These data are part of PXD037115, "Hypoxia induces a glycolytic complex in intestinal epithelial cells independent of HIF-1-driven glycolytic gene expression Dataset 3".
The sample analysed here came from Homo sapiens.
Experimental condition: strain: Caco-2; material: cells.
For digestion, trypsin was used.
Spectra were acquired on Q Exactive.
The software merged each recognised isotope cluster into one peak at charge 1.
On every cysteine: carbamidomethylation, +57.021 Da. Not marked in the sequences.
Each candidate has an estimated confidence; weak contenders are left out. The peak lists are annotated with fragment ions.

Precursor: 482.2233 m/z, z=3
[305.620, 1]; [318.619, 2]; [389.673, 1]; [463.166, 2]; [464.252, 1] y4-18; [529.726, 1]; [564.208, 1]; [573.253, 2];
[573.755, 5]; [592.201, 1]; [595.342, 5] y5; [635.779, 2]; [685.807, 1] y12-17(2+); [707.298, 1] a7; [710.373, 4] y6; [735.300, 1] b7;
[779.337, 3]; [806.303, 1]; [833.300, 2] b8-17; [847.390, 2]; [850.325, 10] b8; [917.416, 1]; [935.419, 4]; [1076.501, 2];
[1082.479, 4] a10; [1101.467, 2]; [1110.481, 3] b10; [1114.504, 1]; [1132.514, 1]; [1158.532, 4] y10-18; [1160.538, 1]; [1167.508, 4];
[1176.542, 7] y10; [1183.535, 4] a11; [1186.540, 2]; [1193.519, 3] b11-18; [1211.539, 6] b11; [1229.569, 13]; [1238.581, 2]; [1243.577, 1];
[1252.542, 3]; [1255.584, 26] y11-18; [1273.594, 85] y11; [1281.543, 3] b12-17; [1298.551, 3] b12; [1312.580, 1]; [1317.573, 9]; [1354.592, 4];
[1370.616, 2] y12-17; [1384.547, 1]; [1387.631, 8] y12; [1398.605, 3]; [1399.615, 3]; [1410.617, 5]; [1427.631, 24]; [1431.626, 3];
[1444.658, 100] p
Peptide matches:
1. GNPTVEVDLFTSK, carrying a calcium ion in place of two protons (+37.947 Da) at an undetermined site, 90%
Source protein: Alpha-enolase (ENO1, P06733) | Protein positions: 16-28 | Neutral mass: 1443.648 Da